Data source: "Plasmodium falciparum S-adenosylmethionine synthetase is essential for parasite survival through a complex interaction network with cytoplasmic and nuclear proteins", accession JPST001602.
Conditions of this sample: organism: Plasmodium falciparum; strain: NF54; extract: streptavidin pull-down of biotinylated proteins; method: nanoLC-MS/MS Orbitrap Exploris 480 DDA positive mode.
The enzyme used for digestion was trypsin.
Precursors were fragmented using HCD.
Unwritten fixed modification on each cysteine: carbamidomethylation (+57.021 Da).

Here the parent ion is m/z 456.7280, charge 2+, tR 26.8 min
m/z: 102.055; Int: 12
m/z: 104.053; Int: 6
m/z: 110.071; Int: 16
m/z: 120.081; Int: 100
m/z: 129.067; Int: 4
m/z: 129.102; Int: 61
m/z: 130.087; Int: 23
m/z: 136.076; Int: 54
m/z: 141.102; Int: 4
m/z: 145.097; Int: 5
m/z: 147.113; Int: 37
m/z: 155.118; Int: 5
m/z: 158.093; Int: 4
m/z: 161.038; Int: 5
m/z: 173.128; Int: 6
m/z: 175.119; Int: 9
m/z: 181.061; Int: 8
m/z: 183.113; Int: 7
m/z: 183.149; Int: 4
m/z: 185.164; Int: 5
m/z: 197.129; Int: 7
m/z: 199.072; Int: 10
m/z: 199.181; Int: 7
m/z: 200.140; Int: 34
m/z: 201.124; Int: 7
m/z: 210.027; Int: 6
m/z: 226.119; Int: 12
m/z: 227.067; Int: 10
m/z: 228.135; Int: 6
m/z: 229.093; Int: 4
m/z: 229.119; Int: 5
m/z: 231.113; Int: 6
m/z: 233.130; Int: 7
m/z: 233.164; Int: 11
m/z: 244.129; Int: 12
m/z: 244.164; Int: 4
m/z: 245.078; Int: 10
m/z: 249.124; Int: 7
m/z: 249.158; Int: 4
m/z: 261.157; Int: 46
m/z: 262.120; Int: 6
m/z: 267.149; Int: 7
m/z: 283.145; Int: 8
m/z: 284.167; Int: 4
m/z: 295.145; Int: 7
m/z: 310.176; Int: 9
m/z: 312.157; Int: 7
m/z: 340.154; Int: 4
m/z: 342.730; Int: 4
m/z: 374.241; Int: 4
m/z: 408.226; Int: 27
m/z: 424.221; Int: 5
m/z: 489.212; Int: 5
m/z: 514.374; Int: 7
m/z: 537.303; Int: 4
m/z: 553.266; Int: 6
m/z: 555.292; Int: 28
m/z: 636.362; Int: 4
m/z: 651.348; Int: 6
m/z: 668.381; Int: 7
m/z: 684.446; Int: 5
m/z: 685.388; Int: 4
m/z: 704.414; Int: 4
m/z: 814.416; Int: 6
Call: EDIFFNK
Est. probability: 0.99
Calculated mass: 911.4389 Da | Error: +2.8 ppm | Intensity explained: 54% | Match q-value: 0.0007 | Order taken from the database: E1-D2
Fragment annotation: y1 at 147.113, y2 at 261.157, y3 at 408.226, y4 at 555.292, y5 at 668.381, b2 at 245.078, y1-H2O at 129.102, y1-NH3 at 130.087, y2-NH3 at 244.129, y5-NH3 at 651.348, b2-H2O at 227.067, b3-H2O at 340.154, a1 at 102.055, int DI-CO at 201.124, int DI at 229.119, int FN at 262.120, int FF-CO at 267.149, int FF at 295.145, Imm-F at 120.081